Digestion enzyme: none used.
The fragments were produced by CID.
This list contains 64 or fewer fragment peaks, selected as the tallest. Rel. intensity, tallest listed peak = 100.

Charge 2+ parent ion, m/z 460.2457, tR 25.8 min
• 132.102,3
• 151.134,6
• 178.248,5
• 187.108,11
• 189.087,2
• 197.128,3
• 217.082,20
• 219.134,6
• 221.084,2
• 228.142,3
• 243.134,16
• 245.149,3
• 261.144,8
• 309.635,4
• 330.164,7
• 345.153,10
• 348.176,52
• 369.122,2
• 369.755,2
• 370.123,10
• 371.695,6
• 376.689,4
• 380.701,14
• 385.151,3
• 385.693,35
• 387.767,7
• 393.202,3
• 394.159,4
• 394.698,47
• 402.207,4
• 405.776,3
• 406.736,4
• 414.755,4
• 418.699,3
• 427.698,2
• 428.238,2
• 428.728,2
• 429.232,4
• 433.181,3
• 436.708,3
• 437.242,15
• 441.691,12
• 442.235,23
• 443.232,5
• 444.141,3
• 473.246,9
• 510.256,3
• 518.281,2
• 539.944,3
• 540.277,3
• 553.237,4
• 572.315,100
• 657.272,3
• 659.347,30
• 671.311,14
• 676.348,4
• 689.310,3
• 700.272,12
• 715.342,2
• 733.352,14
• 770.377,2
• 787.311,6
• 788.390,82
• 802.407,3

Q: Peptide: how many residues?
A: The peptide has 9 residues.

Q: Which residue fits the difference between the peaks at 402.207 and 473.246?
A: Observed difference: 71.039. Matching residue: alanine (A). Residue mass: 71.037.

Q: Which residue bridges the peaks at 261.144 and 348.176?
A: The step is 87.032; serine (S) has residue mass 87.032 and matches it.

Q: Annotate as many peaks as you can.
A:
132.102 y1 +L
261.144 y2 +E
348.176 y3 +S
518.281 y5 +AV
676.348 y7 +AS
402.207 b4
473.246 b5 +A
572.315 b6 +V
659.347 b7 +S
788.390 b8 +E
394.698 b8²⁺
243.134 y2-H2O
330.164 y3-H2O
429.232 y4-H2O
770.377 b8-H2O
385.693 b8-H2O²⁺
187.108 VS internal
189.087 SE-CO internal
217.082 SE internal

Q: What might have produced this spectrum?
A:
- SRASAVSEL: 0.99

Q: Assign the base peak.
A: At m/z 572.315: b6, corresponding to the first 6 residues (SRASAV), charge 1+.

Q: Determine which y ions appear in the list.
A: y1, y2, y3, y5 and y7.